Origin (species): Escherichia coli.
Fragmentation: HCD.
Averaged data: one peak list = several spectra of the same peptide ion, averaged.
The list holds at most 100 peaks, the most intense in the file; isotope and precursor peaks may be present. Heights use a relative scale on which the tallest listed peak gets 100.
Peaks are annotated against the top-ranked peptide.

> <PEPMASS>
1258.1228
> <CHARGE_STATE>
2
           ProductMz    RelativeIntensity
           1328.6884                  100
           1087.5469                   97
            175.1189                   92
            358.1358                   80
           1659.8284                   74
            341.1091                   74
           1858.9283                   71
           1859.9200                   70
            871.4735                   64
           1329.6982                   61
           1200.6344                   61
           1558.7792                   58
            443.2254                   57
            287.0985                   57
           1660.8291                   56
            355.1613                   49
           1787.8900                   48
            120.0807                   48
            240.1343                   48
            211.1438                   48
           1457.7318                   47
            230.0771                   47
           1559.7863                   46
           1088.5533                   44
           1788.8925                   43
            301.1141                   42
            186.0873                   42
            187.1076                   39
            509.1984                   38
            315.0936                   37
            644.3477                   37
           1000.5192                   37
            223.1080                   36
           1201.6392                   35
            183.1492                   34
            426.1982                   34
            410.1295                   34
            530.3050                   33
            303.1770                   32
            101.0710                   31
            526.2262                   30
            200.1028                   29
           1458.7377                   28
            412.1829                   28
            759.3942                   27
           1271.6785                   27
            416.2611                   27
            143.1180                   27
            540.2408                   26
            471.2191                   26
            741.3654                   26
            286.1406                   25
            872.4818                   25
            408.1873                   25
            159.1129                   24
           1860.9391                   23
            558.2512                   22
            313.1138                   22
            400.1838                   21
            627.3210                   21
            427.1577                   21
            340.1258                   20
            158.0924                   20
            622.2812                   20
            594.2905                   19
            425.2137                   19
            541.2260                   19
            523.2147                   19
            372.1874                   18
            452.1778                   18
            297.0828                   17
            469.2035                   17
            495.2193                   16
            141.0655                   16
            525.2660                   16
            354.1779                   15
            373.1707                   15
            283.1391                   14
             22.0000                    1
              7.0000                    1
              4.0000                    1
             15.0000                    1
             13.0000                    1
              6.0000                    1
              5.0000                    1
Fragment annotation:
y1: 175.1189
y2: 303.1770
y3: 416.2611
y4: 530.3050
y5: 644.3477
y7: 871.4735
y8: 1000.5192
y9: 1087.5469
y10: 1200.6344
y11: 1271.6785
y12: 1328.6884
y13: 1457.7318
y14: 1558.7792
y15: 1659.8284
y16: 1787.8900
y17: 1858.9283
b2: 186.0873
b3: 301.1141
b4: 358.1358
b5: 471.2191
b6: 558.2512
y5-NH3: 627.3210
y6-NH3: 741.3654
b4-H2O: 340.1258
b4-NH3: 341.1091
b6-H2O: 540.2408
b6-NH3: 541.2260
a2: 158.0924
a5: 443.2254
internal SV-CO: 159.1129
internal SV: 187.1076
internal AQ: 200.1028
internal ND: 230.0771
internal DGI: 286.1406
internal NDG: 287.0985
internal DGIS: 373.1707
internal NDGI: 400.1838
imm(Q): 101.0710
y7 iso1: 872.4818
y9 iso1: 1088.5533
y10 iso1: 1201.6392
y12 iso1: 1329.6982
y13 iso1: 1458.7377
y14 iso1: 1559.7863
y15 iso1: 1660.8291
y16 iso1: 1788.8925
y17 iso1: 1859.9200
y17 iso2: 1860.9391
Peptide: ANDGISVAQTTEGALSEINNNLQR
Certainty: confident
Mods: none; Formula: C102H171N33O41; Intensity explained: 72%; Bonds covered: 21 of 23; Protein's organism: Escherichia coli